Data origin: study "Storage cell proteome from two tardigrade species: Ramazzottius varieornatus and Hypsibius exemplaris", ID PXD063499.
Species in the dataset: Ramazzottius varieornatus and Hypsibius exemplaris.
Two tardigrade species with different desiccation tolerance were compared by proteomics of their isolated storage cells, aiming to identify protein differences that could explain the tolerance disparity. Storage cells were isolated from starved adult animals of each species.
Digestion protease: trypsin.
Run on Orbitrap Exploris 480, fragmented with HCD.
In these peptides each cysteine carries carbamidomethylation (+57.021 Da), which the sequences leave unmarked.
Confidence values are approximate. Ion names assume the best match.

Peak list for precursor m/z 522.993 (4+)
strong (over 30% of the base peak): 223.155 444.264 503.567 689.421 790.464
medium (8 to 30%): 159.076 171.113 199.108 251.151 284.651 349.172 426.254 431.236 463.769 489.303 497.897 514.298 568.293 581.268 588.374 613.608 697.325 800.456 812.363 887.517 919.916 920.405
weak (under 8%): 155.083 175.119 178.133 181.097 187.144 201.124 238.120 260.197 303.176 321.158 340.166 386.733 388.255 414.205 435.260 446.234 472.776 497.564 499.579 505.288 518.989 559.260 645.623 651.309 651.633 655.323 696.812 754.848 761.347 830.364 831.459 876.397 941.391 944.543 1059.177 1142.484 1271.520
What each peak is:
- 175.119: y1
- 303.176: y2
- 431.236: y3
- 568.293: y4
- 284.651: y4^2
- 349.172: y5^2
- 754.848: y11^2
- 503.567: y11^3
- 812.363: y12^2
- 876.397: y13^2
- 919.916: y14^2
- 613.608: y14^3
- 651.309: y15^3
- 251.151: b2
- 581.268: b5
- 696.812: b11^2
- 414.205: y3-17
- 340.166: y5-18^2
- 223.155: a2
Interpretation: HISQDYRDTFEEHQQR (secure)
PTMs: none | Elemental formula: C88H129N29O31 | Theoretical neutral mass: 2087.9409 Da | Share of listed intensity explained: 35% | Measured neutral mass: 2087.943 Da
Likely also present: TGPTTVTQIK, 2+, precursor 523.30. Ions: b2 159.076, y2 260.197, y3 388.255, y4 489.303, y5 588.374, y6 689.421, y7 790.464, y8 887.517, y9 944.543